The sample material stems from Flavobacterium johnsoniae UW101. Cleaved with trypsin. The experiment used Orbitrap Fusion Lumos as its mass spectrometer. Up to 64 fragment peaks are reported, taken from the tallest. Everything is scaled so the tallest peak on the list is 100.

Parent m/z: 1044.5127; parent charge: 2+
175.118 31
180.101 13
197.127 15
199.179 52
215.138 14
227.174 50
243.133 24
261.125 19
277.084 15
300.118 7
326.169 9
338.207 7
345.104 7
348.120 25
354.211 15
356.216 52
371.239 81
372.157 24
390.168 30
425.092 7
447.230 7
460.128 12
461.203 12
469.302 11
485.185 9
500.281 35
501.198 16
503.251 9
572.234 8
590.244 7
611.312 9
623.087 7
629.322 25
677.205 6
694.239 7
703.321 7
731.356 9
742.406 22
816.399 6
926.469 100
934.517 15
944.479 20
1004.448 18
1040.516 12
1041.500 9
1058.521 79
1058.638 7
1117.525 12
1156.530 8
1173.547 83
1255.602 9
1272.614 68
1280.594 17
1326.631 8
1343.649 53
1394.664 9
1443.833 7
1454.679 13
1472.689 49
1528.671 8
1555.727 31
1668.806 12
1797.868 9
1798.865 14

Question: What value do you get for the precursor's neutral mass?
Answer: Mass (neutral) 2087.011 Da, computed as (m/z − 1.00728) × 2.

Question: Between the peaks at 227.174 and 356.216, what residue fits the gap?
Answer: Between the peaks lies a gap of 129.042, matching glutamate (E), for which the residue mass is 129.043.

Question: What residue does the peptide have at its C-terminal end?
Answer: Arginine (R).

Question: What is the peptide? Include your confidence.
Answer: IIELM[Oxidation]EAVDNW[Oxidation]IEEPVR
Posterior probability: 0.90

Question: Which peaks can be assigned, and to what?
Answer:
m/z 175.118: y1
m/z 371.239: y3
m/z 500.281: y4
m/z 629.322: y5
m/z 742.406: y6
m/z 944.479: y7
m/z 1058.521: y8
m/z 1173.547: y9
m/z 1272.614: y10
m/z 1343.649: y11
m/z 1472.689: y12
m/z 227.174: b2
m/z 356.216: b3
m/z 469.302: b4
m/z 354.211: y3-NH3
m/z 611.312: y5-H2O
m/z 926.469: y7-H2O
m/z 1040.516: y8-H2O
m/z 1041.500: y8-NH3
m/z 1156.530: y9-NH3
m/z 1326.631: y11-NH3
m/z 1454.679: y12-H2O
m/z 1555.727: y13-CH4SO
m/z 1668.806: y14-CH4SO
m/z 1797.868: y15-CH4SO
m/z 338.207: b3-H2O
m/z 199.179: a2
m/z 197.127: internal-PV
m/z 215.138: internal-IE-CO
m/z 243.133: internal-IE
m/z 261.125: internal-LM[Oxidation]
m/z 277.084: internal-M[Oxidation]E
m/z 326.169: internal-EPV
m/z 348.120: internal-M[Oxidation]EA
m/z 372.157: internal-ELM[Oxidation]-H2O
m/z 390.168: internal-ELM[Oxidation]
m/z 461.203: internal-LM[Oxidation]EA
m/z 503.251: internal-IELM[Oxidation]
m/z 1798.865: y15-CH4SO 13C

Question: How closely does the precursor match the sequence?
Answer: Since the calculated m/z is 1044.5195, the error works out to -6.5 ppm.

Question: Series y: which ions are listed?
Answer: y1, y3, y4, y5, y6, y7, y8, y9, y10, y11 and y12.